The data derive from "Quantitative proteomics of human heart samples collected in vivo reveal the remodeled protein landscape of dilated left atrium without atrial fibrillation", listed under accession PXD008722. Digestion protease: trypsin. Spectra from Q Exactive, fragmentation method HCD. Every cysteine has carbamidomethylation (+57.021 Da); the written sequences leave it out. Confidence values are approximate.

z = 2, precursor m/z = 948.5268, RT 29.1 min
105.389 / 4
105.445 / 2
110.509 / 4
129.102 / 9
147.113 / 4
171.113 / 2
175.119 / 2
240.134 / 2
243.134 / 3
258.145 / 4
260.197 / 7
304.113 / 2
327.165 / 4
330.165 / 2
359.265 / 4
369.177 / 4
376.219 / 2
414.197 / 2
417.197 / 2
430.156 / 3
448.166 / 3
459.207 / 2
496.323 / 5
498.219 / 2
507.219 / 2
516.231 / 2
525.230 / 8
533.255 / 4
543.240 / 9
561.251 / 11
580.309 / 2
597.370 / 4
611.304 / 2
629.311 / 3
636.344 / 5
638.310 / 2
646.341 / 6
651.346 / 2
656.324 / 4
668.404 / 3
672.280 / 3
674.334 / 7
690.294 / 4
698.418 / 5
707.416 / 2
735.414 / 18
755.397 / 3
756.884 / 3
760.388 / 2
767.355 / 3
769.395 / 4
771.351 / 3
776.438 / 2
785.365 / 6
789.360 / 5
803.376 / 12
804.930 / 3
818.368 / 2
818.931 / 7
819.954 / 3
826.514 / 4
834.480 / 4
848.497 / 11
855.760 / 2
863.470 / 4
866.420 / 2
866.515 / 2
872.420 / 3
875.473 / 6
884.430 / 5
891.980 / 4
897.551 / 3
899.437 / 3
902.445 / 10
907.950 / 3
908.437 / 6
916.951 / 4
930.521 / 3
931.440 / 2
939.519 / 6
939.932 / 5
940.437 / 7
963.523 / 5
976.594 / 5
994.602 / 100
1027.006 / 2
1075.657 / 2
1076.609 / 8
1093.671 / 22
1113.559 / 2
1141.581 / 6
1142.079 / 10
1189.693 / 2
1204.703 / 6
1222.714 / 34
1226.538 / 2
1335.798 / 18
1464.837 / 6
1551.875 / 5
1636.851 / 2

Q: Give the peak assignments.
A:
147.113,y1 +K
260.197,y2 +L
359.265,y3 +V
496.323,y4 +H
597.370,y5 +T
698.418,y6 +T
826.514,y7 +K
897.551,y8 +A
994.602,y9 +P
1093.671,y10 +V
1222.714,y11 +E
1335.798,y12 +I
668.404,y12^2
1464.837,y13 +E
1551.875,y14 +S
776.438,y14^2
819.954,y15^2 +S
863.470,y16^2 +S
891.980,y17^2 +G
171.113,b2 +LG
258.145,b3 +S
561.251,b6 +SSE
674.334,b7 +I
803.376,b8 +E
902.445,b9 +V
769.395,b15^2
1636.851,b16 +V
818.931,b16^2
875.473,b17^2 +L
129.102,y1-H2O
976.594,y9-H2O
1075.657,y10-H2O
1204.703,y11-H2O
240.134,b3-H2O
327.165,b4-H2O
414.197,b5-H2O
543.240,b6-H2O
656.324,b7-H2O
785.365,b8-H2O
884.430,b9-H2O
760.388,b15-H2O^2
533.255,a6
646.341,a7
939.519,prec-H2O^2
243.134,EI internal
304.113,SSE internal
330.165,SEI internal
417.197,SSEI internal
459.207,SEIE internal
636.344,PAKTTH internal

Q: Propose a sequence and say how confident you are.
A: LGSSSEIEVPAKTTHVLK
Confidence: 0.99

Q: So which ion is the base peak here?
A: The peak at m/z 994.602 comes from y9, that is, the last 9 residues (PAKTTHVLK), charge 1+.

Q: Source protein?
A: MICOS complex subunit MIC27 (APOOL, Q6UXV4), residues 201 to 218.